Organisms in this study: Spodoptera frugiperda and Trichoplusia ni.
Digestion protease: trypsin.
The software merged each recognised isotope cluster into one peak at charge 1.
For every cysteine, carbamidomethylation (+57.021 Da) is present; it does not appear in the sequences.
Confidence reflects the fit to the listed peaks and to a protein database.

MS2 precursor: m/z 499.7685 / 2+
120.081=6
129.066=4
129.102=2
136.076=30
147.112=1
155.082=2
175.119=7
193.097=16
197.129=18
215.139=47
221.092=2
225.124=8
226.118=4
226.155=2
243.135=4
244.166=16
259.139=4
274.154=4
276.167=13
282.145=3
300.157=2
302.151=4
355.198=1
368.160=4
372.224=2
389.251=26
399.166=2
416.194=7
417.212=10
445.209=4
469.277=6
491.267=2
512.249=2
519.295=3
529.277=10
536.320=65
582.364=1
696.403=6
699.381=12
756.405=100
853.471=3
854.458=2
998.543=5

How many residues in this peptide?
8 residues.

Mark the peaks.
* 120.08 = imm(F)
* 136.08 = imm(Y)
* 175.12 = y1
* 193.10 = int GY-CO
* 215.14 = a2
* 221.09 = int GY
* 225.12 = b2-H2O
* 243.14 = b2
* 259.14 = y2-NH3
* 276.17 = y2
* 282.15 = b3-H2O
* 300.16 = b3
* 368.16 = int GYF
* 372.22 = y3-NH3
* 389.25 = y3
* 445.21 = b4-H2O
* 519.30 = y4-NH3
* 536.32 = y4
* 699.38 = y5
* 756.41 = y6

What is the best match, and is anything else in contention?
EIGYFLTR
Match probability: 0.99

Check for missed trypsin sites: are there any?
None.

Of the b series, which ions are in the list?
b2 and b3.

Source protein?
RRP12-like protein (LOC113502798, A0A7E5WHR7, Trichoplusia ni), residues 1058 to 1065.